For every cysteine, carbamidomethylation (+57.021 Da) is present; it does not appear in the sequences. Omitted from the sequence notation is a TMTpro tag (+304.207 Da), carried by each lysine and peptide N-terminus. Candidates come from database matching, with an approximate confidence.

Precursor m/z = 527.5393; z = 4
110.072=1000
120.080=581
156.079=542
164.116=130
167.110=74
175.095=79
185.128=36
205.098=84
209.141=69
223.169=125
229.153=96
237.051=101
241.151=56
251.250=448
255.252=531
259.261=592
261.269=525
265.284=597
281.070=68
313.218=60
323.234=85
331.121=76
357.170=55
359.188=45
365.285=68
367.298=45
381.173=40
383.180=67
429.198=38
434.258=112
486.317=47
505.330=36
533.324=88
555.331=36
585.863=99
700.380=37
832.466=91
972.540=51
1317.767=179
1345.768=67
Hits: no reliable match

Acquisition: Sample source (organism): Cricetulus griseus. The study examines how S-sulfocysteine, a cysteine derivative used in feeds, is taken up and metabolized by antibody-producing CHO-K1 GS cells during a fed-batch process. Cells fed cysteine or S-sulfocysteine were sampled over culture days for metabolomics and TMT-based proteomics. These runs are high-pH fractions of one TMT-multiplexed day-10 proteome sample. The sample: run type: fraction series; strain: CHO-K1 GS; material: cells; extract: tryptic peptides, high pH reversed-phase fraction; fraction: fraction 3. The digesting enzyme was trypsin. Run on timsTOF Pro.